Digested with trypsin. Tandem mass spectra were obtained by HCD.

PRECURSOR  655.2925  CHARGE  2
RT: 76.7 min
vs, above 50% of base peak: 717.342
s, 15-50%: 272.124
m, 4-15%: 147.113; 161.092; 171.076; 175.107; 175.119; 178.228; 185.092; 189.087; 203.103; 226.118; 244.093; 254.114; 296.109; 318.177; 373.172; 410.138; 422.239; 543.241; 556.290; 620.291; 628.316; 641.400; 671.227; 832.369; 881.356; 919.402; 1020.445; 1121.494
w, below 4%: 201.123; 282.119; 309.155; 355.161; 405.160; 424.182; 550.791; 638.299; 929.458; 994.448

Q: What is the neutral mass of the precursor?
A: Subtract 1.00728 from the m/z and multiply the result by 2: 1308.570 Da.

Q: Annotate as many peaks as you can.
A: y1 147.113 | y2 296.109 | y5 620.291 | y6 717.342 | y7 832.369 | y8 919.402 | y9 1020.445 | y10 1121.494 | b2 189.087 | b2-H2O 171.076 | b3-H2O 272.124 | b4-H2O 373.172 | a2 161.092 | internal TT-CO 175.107 | internal TT-H2O 185.092 | internal TT 203.103 | internal PPN 309.155 | internal TTSD 405.160 | internal PPNI 422.239 | internal DPPN 424.182

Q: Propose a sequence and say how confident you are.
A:
#1 STTTSDPPNIC(+45.99)K (almost certain)